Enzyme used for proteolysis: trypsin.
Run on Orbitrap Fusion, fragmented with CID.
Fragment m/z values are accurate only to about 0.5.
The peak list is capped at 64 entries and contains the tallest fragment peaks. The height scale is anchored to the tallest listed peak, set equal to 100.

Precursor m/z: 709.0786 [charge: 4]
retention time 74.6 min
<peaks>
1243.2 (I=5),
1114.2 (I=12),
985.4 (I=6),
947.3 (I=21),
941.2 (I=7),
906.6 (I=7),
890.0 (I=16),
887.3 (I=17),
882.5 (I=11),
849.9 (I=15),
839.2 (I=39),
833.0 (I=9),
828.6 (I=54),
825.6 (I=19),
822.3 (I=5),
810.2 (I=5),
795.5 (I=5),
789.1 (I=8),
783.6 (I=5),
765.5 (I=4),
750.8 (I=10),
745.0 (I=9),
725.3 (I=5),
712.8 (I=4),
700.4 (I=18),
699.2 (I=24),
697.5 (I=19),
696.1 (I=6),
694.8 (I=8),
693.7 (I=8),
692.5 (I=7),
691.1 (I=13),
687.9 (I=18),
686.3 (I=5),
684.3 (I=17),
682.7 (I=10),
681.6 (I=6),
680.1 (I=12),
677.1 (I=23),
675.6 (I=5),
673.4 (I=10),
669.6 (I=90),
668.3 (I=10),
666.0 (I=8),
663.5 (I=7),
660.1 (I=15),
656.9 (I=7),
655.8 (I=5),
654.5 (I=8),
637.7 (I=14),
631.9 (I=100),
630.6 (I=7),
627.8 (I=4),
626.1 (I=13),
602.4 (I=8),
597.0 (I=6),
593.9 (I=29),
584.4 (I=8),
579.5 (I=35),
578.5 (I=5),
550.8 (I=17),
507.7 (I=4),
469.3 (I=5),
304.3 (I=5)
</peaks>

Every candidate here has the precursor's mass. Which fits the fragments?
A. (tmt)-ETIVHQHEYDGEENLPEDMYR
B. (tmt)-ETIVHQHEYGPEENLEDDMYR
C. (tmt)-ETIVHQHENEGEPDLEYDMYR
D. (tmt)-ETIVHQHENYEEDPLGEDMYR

B - (tmt)-ETIVHQHEYGPEENLEDDMYR.

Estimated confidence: 99%
Fragment assignments:
m/z 550.8: b12+++
m/z 584.4: y4+
m/z 602.4: b8++
m/z 631.9: b14+++
m/z 654.5: b4-H2O+
m/z 669.6: b15+++
m/z 684.3: b9++
m/z 699.2: y5+
m/z 725.3: y12-H2O++
m/z 750.8: b17+++
m/z 789.1: b18+++
m/z 825.6: b12++
m/z 828.6: y6+
m/z 833.0: b19+++
m/z 887.3: b20+++
m/z 890.0: b13++
m/z 947.3: b14++